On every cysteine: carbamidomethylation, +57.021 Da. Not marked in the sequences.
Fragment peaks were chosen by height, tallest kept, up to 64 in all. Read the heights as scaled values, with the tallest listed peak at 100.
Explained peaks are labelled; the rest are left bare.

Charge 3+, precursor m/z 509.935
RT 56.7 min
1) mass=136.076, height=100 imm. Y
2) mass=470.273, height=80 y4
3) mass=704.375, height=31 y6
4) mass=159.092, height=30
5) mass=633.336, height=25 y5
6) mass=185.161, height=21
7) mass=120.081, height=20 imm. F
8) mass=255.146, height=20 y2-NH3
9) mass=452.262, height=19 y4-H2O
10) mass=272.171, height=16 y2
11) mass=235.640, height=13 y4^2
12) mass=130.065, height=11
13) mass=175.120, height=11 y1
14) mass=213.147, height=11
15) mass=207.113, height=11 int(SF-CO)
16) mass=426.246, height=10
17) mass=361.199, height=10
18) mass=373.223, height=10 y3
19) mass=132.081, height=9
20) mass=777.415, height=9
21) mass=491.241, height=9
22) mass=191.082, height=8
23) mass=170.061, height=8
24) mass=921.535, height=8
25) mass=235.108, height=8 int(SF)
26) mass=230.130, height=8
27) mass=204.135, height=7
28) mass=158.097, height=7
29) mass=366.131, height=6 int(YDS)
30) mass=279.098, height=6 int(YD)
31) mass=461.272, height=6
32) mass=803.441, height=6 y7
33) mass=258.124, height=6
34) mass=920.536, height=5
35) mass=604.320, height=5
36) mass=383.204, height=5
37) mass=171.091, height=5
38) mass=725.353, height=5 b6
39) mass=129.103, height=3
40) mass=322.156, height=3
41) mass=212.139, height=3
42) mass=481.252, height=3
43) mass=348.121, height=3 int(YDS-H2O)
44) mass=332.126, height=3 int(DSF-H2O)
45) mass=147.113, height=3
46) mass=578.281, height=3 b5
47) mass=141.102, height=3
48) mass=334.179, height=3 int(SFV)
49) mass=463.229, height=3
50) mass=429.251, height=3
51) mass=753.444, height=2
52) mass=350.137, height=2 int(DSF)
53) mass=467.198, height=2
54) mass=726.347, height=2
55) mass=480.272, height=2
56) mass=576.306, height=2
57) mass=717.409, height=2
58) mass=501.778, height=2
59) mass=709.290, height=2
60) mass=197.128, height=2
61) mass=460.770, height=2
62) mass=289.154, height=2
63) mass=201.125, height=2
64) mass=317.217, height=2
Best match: LVYDSFVAYPTPR (very strong)
Mods: none | Monoisotopic mass: 1526.7769 Da | Explained intensity: 61% | Cleavages seen: 8 of 12 | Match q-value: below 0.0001 | Protein: Cytochrome b (petB, Q57BX5) | Measured neutral mass: 1526.783 Da | Residues the ladder does not order: L1-S5

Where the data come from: The specimen is from Brucella abortus. Sample details: strain: 104-M; material: cells. Proteins were proteolysed with trypsin. Tandem mass spectra were obtained on Q Exactive.